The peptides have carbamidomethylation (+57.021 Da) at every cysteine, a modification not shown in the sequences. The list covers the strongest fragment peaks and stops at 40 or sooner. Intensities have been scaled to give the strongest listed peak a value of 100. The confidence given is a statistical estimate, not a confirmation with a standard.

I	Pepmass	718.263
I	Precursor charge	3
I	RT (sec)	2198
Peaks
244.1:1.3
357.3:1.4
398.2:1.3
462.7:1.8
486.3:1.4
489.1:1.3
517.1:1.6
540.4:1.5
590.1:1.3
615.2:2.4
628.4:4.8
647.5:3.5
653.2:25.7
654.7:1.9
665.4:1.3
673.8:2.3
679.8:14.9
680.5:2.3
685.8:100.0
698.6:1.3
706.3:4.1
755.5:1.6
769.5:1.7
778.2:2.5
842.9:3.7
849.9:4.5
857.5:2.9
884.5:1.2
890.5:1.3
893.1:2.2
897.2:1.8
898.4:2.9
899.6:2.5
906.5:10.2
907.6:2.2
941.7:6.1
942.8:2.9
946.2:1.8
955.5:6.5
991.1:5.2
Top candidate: TAS[+79.9663]ETRS[+79.9663]EGS[+79.9663]EYEEIPK
Posterior probability: 0.70
Other possibilities: TAS[+79.9663]ET[+79.9663]RSEGS[+79.9663]EYEEIPK 0.10; TASET[+79.9663]RS[+79.9663]EGS[+79.9663]EYEEIPK 0.05
Observed mass: 2151.767 Da
Assignments under the best match: 615.2 is y5, 685.8 is p-H3PO4^3+, 778.2 is y6, 842.9 is y13^2+, 849.9 is b14-H3PO4^2+, 893.1 is b7, 906.5 is b15-H3PO4^2+, 941.7 is y15-H3PO4^2+

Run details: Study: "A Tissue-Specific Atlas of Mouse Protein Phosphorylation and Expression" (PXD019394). Sample source (organism): Mus musculus. Recorded for this sample: run type: fraction series; material: testis; extract: phosphopeptides, SCX-IMAC enrichment; fraction: 2. Enzyme: trypsin. Precursors were fragmented using CID; instrument: LTQ Orbitrap. Fragments were measured at unit resolution, so match them within 0.5 m/z.